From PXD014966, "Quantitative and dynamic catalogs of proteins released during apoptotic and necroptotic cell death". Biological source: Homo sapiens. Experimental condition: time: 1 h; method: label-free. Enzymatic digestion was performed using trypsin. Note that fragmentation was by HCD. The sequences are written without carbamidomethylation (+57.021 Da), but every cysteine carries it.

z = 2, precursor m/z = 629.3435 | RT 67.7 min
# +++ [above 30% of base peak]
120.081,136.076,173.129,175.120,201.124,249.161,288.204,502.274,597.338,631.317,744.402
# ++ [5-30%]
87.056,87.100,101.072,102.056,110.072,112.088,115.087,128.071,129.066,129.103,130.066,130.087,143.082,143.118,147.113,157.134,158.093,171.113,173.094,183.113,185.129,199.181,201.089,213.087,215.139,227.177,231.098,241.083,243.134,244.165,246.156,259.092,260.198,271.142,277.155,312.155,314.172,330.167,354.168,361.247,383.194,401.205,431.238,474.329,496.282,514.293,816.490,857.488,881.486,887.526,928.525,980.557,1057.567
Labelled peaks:
175.120	y1
246.156	y2
431.238	y4
502.274	y5
631.317	y6
744.402	y7
857.488	y8
928.525	y9
1057.567	y10
201.124	b2
330.167	b3
401.205	b4
514.293	b5
158.093	y1-NH3
183.113	b2-H2O
312.155	b3-H2O
383.194	b4-H2O
496.282	b5-H2O
173.129	a2
129.066	int(AG)
157.134	int(AL-CO)
173.094	int(EA-CO)
185.129	int(AL)
199.181	int(LL-CO)
201.089	int(EA)
215.139	int(IE-CO)
227.177	int(LL)
243.134	int(IE)
314.172	int(IEA)
101.072	immonium Q
102.056	immonium E
112.088	immonium R-NH3
Call: SIEALLEAGQAR
Assignment confidence: 0.99
Modified residues: none | Formula: C53H92N16O19 | Monoisotopic mass: 1256.6725 Da | Matched intensity: 59% | Species: Homo sapiens | Observed mass: 1256.672 Da